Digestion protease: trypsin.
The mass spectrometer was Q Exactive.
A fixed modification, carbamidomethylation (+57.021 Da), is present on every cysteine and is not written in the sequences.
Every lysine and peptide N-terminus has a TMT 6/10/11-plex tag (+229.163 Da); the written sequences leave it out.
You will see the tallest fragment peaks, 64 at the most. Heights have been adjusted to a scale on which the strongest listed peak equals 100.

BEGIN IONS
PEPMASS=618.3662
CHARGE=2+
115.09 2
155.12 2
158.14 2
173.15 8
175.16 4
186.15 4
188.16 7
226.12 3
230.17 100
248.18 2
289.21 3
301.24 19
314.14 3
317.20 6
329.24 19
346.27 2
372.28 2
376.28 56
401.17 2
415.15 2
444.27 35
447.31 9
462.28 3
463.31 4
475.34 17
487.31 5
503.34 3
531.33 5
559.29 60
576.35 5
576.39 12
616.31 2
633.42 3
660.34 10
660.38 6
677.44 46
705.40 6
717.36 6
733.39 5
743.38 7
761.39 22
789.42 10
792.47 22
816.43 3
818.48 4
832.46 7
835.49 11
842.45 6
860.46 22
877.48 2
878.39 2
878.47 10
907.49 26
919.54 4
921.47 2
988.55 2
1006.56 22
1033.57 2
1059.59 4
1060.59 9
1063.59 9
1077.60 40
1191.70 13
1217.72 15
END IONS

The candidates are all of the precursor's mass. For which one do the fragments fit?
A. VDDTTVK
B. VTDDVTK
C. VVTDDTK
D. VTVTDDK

Answer: A (VDDTTVK). Matched b and y ions: 12 for A, 6 for B, 4 for C and 4 for D.

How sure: firm, 99%
Explained peaks: 376.28 is y(1), 475.34 is y(2), 576.39 is y(3), 677.44 is y(4), 792.47 is y(5), 907.49 is y(6), 329.24 is b(1), 444.27 is b(2), 559.29 is b(3), 660.34 is b(4), 761.39 is b(5), 860.46 is b(6), 743.38 is b(5)-H2O, 842.45 is b(6)-H2O, 301.24 is a(1), 733.39 is a(5), 832.46 is a(6), 230.17 is intact tag